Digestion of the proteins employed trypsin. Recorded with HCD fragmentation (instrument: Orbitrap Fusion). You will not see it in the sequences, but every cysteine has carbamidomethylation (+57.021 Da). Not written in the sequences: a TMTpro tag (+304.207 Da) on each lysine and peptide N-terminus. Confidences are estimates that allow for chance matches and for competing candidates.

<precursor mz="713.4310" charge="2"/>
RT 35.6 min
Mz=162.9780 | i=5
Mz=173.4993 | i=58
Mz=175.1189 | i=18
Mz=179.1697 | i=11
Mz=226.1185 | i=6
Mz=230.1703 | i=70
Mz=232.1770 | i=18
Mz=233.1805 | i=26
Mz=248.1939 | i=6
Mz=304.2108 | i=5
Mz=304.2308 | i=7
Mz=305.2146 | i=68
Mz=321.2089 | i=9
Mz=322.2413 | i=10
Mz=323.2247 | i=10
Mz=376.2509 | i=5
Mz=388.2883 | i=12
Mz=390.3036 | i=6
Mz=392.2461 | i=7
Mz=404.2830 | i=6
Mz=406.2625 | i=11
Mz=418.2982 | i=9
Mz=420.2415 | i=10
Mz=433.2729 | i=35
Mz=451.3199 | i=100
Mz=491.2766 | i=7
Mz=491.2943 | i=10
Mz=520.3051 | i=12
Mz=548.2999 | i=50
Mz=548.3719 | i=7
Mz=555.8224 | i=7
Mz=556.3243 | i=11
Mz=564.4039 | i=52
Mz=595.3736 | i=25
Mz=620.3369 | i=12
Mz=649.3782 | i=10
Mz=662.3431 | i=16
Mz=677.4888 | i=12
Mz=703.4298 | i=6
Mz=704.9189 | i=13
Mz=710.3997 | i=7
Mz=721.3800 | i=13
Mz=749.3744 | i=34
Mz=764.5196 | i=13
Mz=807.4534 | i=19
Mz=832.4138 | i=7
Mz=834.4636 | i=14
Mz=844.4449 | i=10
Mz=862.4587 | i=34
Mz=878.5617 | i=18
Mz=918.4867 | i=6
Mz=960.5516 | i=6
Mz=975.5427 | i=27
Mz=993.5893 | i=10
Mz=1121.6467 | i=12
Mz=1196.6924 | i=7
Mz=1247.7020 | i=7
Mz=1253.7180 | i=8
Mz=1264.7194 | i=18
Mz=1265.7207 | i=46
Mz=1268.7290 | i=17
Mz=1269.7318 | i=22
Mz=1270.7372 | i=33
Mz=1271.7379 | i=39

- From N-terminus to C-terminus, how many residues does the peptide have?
  Residue count: 7.

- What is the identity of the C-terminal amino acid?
  K, that is, lysine.

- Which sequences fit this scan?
    QDNSILK, 99%

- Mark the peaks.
  - y1, 451.3199
- y2, 564.4039
- y3, 677.4888
- y4, 764.5196
- y5, 878.5617
- y6, 993.5893
- b1, 433.2729
- b2, 548.2999
- b3, 662.3431
- b4, 749.3744
- b5, 862.4587
- b6, 975.5427
- b5-H2O, 844.4449
- a2, 520.3051
- a4, 721.3800
- a5, 834.4636
- precursor-NH3++, 704.9189
- whole tag, 305.2146